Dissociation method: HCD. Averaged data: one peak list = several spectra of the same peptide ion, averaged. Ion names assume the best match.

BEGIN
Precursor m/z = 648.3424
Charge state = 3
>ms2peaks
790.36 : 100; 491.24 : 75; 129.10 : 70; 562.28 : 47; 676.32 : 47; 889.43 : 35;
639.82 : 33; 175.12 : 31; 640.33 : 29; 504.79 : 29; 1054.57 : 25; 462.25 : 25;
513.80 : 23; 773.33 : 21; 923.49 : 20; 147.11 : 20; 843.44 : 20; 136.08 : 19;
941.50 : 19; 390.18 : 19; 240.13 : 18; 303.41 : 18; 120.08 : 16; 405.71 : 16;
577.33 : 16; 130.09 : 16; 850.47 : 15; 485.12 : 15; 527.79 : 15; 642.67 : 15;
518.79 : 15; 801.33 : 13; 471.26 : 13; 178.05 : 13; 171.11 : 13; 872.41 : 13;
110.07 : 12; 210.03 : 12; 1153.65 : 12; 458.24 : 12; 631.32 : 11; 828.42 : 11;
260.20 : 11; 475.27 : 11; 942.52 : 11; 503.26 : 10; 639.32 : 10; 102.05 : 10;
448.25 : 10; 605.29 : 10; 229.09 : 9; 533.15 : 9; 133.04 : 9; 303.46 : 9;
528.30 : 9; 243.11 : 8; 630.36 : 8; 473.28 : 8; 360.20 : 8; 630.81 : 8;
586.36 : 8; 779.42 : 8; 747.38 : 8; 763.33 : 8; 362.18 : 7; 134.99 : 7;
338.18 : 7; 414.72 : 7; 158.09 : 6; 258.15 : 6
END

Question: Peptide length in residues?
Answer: A total of 17 residues.

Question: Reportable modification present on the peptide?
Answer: Yes - carbamidomethylation on C16.

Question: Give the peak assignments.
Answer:
* 175.12 = y(1)
* 491.24 = y(4)
* 562.28 = y(5)
* 676.32 = y(6)
* 790.36 = y(7)
* 889.43 = y(8)
* 843.44 = y(15)^2+
* 258.15 = b(2)
* 828.42 = b(7)
* 414.72 = b(7)^2+
* 941.50 = b(8)
* 471.26 = b(8)^2+
* 1054.57 = b(9)
* 527.79 = b(9)^2+
* 1153.65 = b(10)
* 577.33 = b(10)^2+
* 158.09 = y(1)-NH3
* 773.33 = y(7)-NH3
* 872.41 = y(8)-NH3
* 240.13 = b(2)-H2O
* 405.71 = b(7)-H2O^2+
* 923.49 = b(8)-H2O
* 462.25 = b(8)-H2O^2+
* 518.79 = b(9)-H2O^2+
* 102.05 = a(1)
* 642.67 = precursor-NH3^3+
* 229.09 = internal NN
* 243.11 = internal NAG
* 133.04 = immonium C(cam)
* 528.30 = b(9)^2+ M+1

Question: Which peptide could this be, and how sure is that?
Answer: EKEGRIDILVNNAGVC[+57.0215]R, probability 99%

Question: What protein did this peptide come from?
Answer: Oxidoreductase UcpA (ucpA, P37440), residues 78 to 94.

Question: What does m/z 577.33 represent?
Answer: m/z 577.33 is assigned as b(10)^2+, that is, the first 10 residues (EKEGRIDILV), charge 2+.

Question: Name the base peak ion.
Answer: m/z 790.36 is labelled y(7), which refers to the last 7 residues (NNAGVCR), charge 1+.